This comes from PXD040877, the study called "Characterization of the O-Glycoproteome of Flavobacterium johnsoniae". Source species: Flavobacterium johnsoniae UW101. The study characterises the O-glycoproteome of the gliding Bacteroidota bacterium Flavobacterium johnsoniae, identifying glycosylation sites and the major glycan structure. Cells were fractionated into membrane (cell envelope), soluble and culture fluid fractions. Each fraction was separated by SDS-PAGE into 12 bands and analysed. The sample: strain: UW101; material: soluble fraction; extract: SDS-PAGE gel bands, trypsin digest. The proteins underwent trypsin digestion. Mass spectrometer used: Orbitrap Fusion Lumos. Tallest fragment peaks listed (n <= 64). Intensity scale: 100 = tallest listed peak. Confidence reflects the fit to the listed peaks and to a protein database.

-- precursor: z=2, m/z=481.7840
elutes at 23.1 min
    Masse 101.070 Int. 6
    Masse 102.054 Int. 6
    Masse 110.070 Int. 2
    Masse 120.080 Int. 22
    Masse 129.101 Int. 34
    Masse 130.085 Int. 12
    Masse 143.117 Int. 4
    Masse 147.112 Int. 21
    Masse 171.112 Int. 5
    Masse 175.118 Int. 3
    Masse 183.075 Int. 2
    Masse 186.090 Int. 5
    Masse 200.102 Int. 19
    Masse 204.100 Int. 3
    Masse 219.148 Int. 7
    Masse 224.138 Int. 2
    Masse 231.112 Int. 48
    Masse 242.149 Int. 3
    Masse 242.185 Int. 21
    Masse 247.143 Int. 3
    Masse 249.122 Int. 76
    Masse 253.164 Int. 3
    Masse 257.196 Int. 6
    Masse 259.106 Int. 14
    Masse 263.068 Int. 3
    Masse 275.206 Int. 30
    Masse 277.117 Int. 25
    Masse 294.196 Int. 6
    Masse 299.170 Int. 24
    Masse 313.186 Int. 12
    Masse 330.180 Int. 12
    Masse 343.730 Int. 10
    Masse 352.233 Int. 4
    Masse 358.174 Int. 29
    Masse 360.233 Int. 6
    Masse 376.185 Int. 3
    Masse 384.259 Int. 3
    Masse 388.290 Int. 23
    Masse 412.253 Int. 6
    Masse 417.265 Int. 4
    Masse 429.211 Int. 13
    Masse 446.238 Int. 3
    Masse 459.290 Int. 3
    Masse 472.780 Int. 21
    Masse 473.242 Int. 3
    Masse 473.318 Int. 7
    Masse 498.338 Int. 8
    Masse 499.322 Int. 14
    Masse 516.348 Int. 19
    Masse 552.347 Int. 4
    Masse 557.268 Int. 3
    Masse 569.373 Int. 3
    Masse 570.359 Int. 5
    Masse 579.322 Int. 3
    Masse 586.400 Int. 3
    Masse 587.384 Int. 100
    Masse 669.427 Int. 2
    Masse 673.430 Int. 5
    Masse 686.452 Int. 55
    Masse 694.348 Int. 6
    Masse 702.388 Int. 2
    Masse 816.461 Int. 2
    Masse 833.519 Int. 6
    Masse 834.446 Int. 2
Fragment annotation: 101.070 -> Imm-Q | 102.054 -> a1 | 120.080 -> Imm-F | 129.101 -> y1-H2O | 130.085 -> y1-NH3 | 143.117 -> int(VA-CO) | 147.112 -> y1 | 171.112 -> int(VA) | 200.102 -> int(AQ) | 219.148 -> int(FV-CO) | 242.149 -> int(QL) | 242.185 -> int(LK) | 247.143 -> int(FV) | 249.122 -> a2 | 257.196 -> y2-H2O | 259.106 -> b2-H2O | 275.206 -> y2 | 277.117 -> b2 | 294.196 -> y5 2+ | 299.170 -> int(VAQ) | 313.186 -> int(AQL) | 343.730 -> y6 2+ | 358.174 -> b3-H2O | 376.185 -> b3 | 388.290 -> y3 | 412.253 -> int(VAQL) | 417.265 -> y7 2+ | 429.211 -> b4-H2O | 446.238 -> int(FVAQ) | 472.780 -> precursor-H2O 2+ | 498.338 -> y4-H2O | 499.322 -> y4-NH3 | 516.348 -> y4 | 557.268 -> b5-H2O | 570.359 -> y5-NH3 | 587.384 -> y5 | 669.427 -> y6-NH3 | 686.452 -> y6 | 816.461 -> b7 | 833.519 -> y7
Possible identities:
#1 EFVAQLKK 99%
Mods: none; Explained intensity: 83%; Bond coverage: 7 of 7; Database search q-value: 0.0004; Source protein: Carbamoyltransferase (Fjoh_3910, A5FCZ2); Location: 55-62; Measured neutral mass: 961.553 Da; Residues whose order the peaks leave open: none